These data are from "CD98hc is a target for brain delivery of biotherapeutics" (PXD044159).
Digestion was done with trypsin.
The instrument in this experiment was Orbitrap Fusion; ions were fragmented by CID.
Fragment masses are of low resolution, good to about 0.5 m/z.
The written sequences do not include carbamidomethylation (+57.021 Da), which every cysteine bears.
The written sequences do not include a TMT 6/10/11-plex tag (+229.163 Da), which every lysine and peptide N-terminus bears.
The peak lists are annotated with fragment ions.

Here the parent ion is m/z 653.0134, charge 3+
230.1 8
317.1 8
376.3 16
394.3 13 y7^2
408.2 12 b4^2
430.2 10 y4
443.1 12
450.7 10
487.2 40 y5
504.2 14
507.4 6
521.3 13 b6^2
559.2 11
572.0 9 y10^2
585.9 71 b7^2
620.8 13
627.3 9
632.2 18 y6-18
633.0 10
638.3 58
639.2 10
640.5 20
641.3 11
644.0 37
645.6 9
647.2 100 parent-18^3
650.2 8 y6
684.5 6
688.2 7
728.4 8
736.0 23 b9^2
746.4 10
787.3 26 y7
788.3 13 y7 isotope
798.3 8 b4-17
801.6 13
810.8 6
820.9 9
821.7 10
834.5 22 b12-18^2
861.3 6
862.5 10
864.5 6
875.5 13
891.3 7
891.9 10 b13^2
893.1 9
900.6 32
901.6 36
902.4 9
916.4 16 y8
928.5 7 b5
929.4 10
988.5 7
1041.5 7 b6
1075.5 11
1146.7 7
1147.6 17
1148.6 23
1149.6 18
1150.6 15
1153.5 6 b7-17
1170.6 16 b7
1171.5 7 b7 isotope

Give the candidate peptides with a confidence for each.
WRENLLEHYGGTPR
Probability correct: 0.99
Runners-up: nothing close

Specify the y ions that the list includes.
y4, y5, y6, y7, y8 and y10.

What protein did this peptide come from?
Nidogen-2 (NID2, Q14112), residues 1022 to 1035.